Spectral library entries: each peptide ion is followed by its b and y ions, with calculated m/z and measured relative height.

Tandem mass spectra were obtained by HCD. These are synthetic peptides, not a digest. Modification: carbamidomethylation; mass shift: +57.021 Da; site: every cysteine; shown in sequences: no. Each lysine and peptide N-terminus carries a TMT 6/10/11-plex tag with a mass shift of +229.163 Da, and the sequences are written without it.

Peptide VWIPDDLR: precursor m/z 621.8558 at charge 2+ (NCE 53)
(628.402,3) b3
(615.310,2) y5
(515.318,25) b2
(403.230,6) y3
(329.239,83) b1
(288.203,90) y2
(175.119,100) y1

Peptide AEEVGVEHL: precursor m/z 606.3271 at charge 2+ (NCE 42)
(943.493,18) b7
(814.451,29) b6
(715.382,100) b5
(658.361,28) b4
(559.292,64) b3
(554.293,2) y5
(540.780,1) b8²⁺
(430.250,24) b2
(398.203,4) y3
(301.207,15) b1
(269.161,49) y2

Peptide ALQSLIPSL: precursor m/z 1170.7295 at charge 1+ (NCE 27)
(1039.635,2) b8
(855.550,100) b6
(742.466,34) b5
(629.382,7) b4
(542.350,6) b3
(414.291,3) b2
(316.187,1) y3
(301.207,1) b1

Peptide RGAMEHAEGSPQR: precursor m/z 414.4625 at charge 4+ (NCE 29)
(774.413,13) b5
(744.363,10) y7
(673.326,38) y6
(645.370,3) b4
(628.306,4) b10²⁺
(584.790,8) b9²⁺
(556.279,7) b8²⁺
(544.284,59) y5
(491.758,13) b7²⁺
(487.262,11) y4
(456.240,79) b6²⁺
(419.207,3) b10³⁺
(400.230,30) y3
(390.196,11) b9³⁺
(387.710,100) b5²⁺
(371.189,13) b8³⁺
(328.175,6) b7³⁺
(323.189,6) b4²⁺
(304.495,41) b6³⁺
(303.178,7) y2
(244.135,2) y4²⁺
(200.619,11) y3²⁺
(193.639,2) b1²⁺
(175.119,38) y1